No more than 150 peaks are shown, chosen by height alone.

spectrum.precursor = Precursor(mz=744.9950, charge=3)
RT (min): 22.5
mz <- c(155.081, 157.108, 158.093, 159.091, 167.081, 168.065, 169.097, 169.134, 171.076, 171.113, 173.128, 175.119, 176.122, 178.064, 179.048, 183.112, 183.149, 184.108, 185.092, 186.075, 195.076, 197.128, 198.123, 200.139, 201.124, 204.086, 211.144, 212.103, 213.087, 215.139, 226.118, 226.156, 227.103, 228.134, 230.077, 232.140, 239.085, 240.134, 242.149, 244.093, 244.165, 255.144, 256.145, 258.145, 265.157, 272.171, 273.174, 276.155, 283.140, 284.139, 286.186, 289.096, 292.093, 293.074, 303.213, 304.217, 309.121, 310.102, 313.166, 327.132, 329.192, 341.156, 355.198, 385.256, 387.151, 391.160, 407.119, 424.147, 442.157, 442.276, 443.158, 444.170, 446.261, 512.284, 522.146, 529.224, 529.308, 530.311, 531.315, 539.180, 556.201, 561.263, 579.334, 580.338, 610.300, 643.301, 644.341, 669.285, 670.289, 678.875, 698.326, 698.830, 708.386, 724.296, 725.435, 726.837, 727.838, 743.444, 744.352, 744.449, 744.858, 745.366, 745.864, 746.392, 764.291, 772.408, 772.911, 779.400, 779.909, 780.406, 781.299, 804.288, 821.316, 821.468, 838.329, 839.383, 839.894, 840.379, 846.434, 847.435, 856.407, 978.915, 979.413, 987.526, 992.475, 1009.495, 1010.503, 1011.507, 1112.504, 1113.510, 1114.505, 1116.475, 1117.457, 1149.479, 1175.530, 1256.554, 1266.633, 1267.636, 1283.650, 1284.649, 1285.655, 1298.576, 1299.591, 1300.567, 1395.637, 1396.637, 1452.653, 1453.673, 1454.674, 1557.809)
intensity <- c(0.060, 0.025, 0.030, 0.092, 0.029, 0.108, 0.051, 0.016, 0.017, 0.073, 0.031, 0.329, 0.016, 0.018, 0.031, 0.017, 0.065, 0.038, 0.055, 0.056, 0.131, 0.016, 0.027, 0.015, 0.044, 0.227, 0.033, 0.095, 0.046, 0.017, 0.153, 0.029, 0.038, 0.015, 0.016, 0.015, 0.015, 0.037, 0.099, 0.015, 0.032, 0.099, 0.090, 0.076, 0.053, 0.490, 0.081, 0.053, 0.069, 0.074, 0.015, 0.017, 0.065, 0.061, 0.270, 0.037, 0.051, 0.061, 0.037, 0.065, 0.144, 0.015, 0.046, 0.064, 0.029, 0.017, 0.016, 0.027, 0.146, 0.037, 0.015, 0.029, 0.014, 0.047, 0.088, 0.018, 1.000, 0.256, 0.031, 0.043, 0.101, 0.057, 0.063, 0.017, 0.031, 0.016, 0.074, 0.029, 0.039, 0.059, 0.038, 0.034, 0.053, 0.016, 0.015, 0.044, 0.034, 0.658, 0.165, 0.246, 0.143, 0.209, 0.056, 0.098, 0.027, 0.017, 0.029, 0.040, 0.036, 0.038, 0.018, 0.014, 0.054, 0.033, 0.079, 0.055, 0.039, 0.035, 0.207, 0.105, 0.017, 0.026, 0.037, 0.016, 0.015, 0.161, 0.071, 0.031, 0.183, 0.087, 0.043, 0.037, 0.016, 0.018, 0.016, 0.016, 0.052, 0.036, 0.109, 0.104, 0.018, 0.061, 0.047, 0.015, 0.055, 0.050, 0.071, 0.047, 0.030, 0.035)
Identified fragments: 175.119 -> y1 +R, 303.213 -> y2 +K, 529.308 -> y4 +PE, 265.157 -> y4++, 644.341 -> y5 +D, 846.434 -> y7 +TT, 1009.495 -> y8 +Y, 1112.504 -> y9 +C, 1298.576 -> y10 +W, 1395.637 -> y11 +P, 698.326 -> y11++, 1452.653 -> y12 +G, 726.837 -> y12++, 839.383 -> y14++ +PQ, 212.103 -> b2 +NP, 327.132 -> b3 +D, 556.201 -> b5 +ND, 781.299 -> b7 +PQ, 838.329 -> b8 +G, 157.108 -> y1-H2O, 158.093 -> y1-NH3, 286.186 -> y2-NH3, 512.284 -> y4-NH3, 992.475 -> y8-NH3, 195.076 -> b2-NH3, 309.121 -> b3-H2O, 310.102 -> b3-NH3, 424.147 -> b4-NH3, 539.180 -> b5-NH3, 764.291 -> b7-NH3, 821.316 -> b8-NH3, 184.108 -> a2, 155.081 -> GP internal, 185.092 -> PD-CO internal, 198.123 -> PQ-CO internal, 213.087 -> PD internal, 226.118 -> PQ internal, 227.103 -> PE internal, 230.077 -> DN internal, 240.134 -> EK-H2O internal, 256.145 -> PW-CO internal, 258.145 -> EK internal, 283.140 -> PQG internal, 284.139 -> PW internal, 355.198 -> PEK internal, 387.151 -> PWC internal, 442.157 -> PDND internal, 444.170 -> GPWC internal, 669.285 -> PQGPWC internal, 159.091 -> immonium W, 176.122 -> y1 M+1, 304.217 -> y2 M+1, 443.158 -> PDND internal M+1, 530.311 -> y4 M+1, 531.315 -> y4 M+2, 698.830 -> y11++ M+1, 847.435 -> y7 M+1, 1010.503 -> y8 M+1, 1011.507 -> y8 M+2, 1113.510 -> y9 M+1, 1114.505 -> y9 M+2, 1299.591 -> y10 M+1, 1396.637 -> y11 M+1
Rank 1: NPDNDPQGPWCYTTDPEKR
Chance of being right: 99%
Runners-up: nothing close
Mods: none
Chemical formula: C95H137N27O34S
Monoisotopic mass: 2231.9542 Da
Precursor error: +4.0 ppm
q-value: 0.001
Observed mass: 2231.963 Da
Residues whose order the peaks leave open: N1-P2, N4-D5, P6-Q7, P16-E17

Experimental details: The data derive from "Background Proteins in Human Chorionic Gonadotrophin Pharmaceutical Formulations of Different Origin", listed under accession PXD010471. organism=Homo sapiens. Enzymatic digestion was performed using trypsin. Acquisition: HCD on Q Exactive.